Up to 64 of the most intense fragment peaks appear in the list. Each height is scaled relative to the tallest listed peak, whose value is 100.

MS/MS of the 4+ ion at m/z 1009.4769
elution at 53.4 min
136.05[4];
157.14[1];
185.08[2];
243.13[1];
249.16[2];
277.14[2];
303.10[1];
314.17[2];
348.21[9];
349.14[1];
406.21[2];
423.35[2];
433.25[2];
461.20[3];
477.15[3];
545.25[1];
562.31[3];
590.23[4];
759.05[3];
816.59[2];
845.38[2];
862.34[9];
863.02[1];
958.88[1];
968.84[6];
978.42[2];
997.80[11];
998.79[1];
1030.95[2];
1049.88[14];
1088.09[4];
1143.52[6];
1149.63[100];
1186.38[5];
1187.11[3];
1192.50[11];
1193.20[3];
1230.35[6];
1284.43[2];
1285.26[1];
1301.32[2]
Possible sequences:
- ALYLEPSDGVSPTQETGEAQSQDDERSALDVASEQRR, probability 90%
Mods: none
Formula: C165H264N50O68
Monoisotopic mass: 4033.8737 Da
Error: +1.2 ppm
Bond coverage: 9 of 36
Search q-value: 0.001
Protein: Myotubularin-related protein 5 (Sbf1, Q6ZPE2)
Residues: 696-732
Species: Mus musculus
Interpreted peaks: {"Imm-Y": 136.05, "b2": 185.08, "b3": 348.21, "y7^2": 423.35, "b4": 461.20, "a5": 562.31, "b5": 590.23, "y13^2": 759.05, "y27^3": 997.80, "y29^3": 1049.88, "y30^3": 1088.09, "y32^3": 1149.63, "y33^3": 1192.50, "y35^3": 1284.43}

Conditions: Species: Mus musculus. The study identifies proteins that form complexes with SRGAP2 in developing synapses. Sample details: strain: Swiss; material: brain synaptic membrane fraction; time: postnatal day 15; extract: co-immunoprecipitation, on-bead tryptic digest. The protease used was trypsin. Peptides were fragmented with HCD and the spectra were recorded on Orbitrap Fusion. Fragment m/z values are accurate only to about 0.5.